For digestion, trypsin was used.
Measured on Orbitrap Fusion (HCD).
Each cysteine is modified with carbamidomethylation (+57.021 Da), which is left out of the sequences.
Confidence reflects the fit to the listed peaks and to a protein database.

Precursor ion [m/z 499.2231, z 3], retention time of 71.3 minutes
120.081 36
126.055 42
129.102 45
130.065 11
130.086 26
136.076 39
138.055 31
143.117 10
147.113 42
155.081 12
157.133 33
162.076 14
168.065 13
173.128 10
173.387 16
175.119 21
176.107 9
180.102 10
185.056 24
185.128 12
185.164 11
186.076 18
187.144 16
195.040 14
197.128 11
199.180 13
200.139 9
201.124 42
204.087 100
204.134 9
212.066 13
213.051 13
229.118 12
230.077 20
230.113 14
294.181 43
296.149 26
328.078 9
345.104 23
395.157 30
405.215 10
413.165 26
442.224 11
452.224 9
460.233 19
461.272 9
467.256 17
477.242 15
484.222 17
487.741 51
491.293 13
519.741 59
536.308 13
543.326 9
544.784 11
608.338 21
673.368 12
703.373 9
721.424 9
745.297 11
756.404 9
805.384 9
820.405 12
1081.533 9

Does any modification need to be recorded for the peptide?
Yes, it has oxidation on M6 and oxidation on M7.

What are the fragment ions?
  519.741 y8(2+)
  487.741 y8-CH4SO(2+)
  129.102 y1-H2O
  294.181 y2
  147.113 y1
  120.081 imm F
  130.086 y1-NH3
  345.104 b3
  230.077 b2
  484.222 y7(2+)
  536.308 y4
  212.066 b2-H2O
  213.051 b2-NH3
  673.368 y5
  820.405 y6
  405.215 y3-H2O
  452.224 y7-CH4SO(2+)
  756.404 y6-CH4SO
  328.078 b3-NH3

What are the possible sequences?
DNDIAM(+15.99)M(+15.99)HLEFK (near certain)

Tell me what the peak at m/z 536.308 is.
The peak at m/z 536.308 comes from y4, that is, the last 4 residues (LEFK), charge 1+.

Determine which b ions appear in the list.
b2 and b3.

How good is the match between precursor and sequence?
theoretical_mz=499.2234; error=-0.6 ppm.

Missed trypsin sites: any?
None present.